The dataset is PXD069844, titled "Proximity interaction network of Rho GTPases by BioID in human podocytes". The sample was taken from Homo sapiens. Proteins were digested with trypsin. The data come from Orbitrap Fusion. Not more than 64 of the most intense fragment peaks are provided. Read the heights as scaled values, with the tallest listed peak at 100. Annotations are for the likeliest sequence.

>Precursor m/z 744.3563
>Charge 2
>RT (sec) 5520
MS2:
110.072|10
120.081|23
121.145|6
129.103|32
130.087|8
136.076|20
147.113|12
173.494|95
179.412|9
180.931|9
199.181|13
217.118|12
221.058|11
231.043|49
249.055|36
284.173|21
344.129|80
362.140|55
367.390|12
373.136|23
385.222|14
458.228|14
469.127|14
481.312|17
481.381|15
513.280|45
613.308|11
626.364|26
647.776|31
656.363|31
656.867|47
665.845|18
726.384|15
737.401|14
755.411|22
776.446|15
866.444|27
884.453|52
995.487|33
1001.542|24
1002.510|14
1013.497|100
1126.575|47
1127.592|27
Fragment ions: 110.072 is immonium H | 129.103 is y1-H2O | 130.087 is y1-NH3 | 147.113 is y1 | 221.058 is a2 | 231.043 is b2-H2O | 249.055 is b2 | 284.173 is y2 | 344.129 is b3-H2O | 362.140 is b3 | 385.222 is y3 | 513.280 is y5 | 626.364 is y6 | 737.401 is y7-H2O | 755.411 is y7 | 866.444 is y8-H2O | 884.453 is y8 | 995.487 is y9-H2O | 1013.497 is y9 | 1126.575 is y10
Call: C(cm)SLLEEELGATHK
How sure: firm
Chemical formula: C62H102N16O24S
Monoisotopic mass: 1486.6974 Da
Mass error: +0.5 ppm
Cleavages seen: 10 of 12
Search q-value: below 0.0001
Protein: Liprin-alpha-1 (PPFIA1, Q13136)
Residues: 189-201
Organism: Homo sapiens
Neutral mass: 1486.698 Da